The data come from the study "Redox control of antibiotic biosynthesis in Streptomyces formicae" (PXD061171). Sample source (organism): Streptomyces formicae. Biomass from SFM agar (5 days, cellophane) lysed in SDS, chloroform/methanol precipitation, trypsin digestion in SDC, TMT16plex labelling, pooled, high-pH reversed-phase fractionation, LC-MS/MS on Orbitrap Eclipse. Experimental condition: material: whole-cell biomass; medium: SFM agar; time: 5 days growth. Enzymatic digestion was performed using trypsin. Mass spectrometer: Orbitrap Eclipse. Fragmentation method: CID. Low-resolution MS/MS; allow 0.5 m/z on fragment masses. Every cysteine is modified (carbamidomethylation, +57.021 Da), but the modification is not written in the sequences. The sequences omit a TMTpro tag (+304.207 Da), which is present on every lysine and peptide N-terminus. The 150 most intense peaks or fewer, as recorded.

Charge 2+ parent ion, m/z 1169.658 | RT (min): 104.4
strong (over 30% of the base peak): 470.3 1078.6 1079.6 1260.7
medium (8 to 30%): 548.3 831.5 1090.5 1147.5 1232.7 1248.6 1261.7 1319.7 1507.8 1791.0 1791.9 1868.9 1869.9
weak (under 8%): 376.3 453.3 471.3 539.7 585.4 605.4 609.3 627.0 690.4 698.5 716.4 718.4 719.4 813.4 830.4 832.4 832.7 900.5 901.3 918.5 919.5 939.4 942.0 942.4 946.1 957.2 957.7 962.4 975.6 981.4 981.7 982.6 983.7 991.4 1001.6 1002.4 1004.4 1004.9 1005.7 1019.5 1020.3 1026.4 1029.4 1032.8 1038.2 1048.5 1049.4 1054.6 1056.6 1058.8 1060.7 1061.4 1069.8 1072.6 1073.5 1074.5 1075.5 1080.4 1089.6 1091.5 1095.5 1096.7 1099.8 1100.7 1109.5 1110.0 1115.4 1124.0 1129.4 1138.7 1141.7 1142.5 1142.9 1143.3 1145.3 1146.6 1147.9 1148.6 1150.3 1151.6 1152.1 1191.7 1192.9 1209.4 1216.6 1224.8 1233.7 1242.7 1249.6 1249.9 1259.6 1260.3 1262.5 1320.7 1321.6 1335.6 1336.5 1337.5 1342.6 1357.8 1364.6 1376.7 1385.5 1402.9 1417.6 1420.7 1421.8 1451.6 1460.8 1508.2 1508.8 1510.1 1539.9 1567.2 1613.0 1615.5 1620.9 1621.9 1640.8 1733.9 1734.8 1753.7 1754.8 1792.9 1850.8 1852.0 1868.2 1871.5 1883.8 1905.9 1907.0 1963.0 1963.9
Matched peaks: y4 (470.3), y9 (1078.6), y10 (1191.7), y11 (1248.6), y12 (1319.7), y13 (1420.7), y14 (1507.8), y15 (1620.9), y17 (1791.0), y19 (1963.0), b3 (548.3), b5 (718.4), b6 (831.5), b7 (918.5), b8 (1019.5), b9 (1090.5), b10 (1147.5), b11 (1260.7), b16 (1868.9), b8-H2O (1001.6), b9-H2O (1072.6), b11-H2O (1242.7), a11 (1232.7), y4 13C (471.3), b5 13C (719.4), b6 13C (832.4), b7 13C (919.5), b8-H2O 13C (1002.4), b8 13C (1020.3), b9-H2O 13C (1073.5), y9 13C (1079.6), b9 13C (1091.5), y11 13C (1249.6), b11 13C (1261.7), y12 13C (1320.7), y13 13C (1421.8), y15 13C (1621.9), y17 13C (1791.9), b16 13C (1869.9), y19 13C (1963.9)
Match: AGDGLLSTAGLPPWLDPVVR [99%]
Chemical formula: C101[13C]7H173N25[15N]2O30 | Explained intensity: 79% | Cleavages seen: 10 of 19 | Source protein: Putative nudix hydrolase YeaB (KY5_4341, A0A291QCC5) | Residues: 30-49 | Protein's organism: Streptomyces formicae | Precursor neutral mass: 2337.301 Da | Residues whose order the peaks leave open: G2-D3, G4-L5, P12-D16, P17-R20